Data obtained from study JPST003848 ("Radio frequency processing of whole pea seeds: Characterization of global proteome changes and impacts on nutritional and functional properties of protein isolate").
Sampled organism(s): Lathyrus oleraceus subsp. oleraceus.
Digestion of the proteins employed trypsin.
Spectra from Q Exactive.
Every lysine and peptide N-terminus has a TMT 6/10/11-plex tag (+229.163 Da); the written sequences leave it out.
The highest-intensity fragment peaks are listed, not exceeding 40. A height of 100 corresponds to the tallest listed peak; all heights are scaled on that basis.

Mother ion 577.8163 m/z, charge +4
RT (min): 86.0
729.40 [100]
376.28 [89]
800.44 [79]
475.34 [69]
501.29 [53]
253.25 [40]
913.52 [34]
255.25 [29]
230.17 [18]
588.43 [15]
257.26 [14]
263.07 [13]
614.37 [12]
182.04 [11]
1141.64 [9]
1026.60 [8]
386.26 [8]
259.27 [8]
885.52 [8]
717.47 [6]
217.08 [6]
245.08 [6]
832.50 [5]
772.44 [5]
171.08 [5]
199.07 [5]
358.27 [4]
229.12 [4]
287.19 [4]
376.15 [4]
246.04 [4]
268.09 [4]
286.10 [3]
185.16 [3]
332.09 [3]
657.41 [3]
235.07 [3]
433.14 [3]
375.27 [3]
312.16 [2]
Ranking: {"GVDLDALLDM[Oxidation]STDELVK": "99%"}
PTMs: oxidation on M10 | Elemental formula: C94[13C]8H172N20[15N]2O35S | Calculated mass: 2307.2285 Da | Precursor mass error: +3.3 ppm | Share of listed intensity explained: 81% | Bonds covered: 14 of 16 | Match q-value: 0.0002 | Measured neutral mass: 2307.236 Da | Stretches of unproven order: M10-T12
Annotation:
729.40 [100] b5
376.28 [89] y1
800.44 [79] b6
475.34 [69] y2
501.29 [53] b3
253.25 [40] ?
913.52 [34] b7
255.25 [29] ?
230.17 [18] intact tag
588.43 [15] y3
257.26 [14] ?
263.07 [13] DM[Oxidation] internal
614.37 [12] b4
182.04 [11] ?
1141.64 [9] b9
1026.60 [8] b8
386.26 [8] b2
259.27 [8] ?
885.52 [8] a7
717.47 [6] y4
217.08 [6] TD internal
245.08 [6] DE internal
832.50 [5] y5
772.44 [5] a6
171.08 [5] ?
199.07 [5] TD-H2O internal
358.27 [4] a2
229.12 [4] DL internal
287.19 [4] b1
376.15 [4] LDM[Oxidation] internal
246.04 [4] ?
268.09 [4] ?
286.10 [3] ?
185.16 [3] ?
332.09 [3] ?
657.41 [3] ?
235.07 [3] M[Oxidation]S internal
433.14 [3] ?
375.27 [3] ?
312.16 [2] ?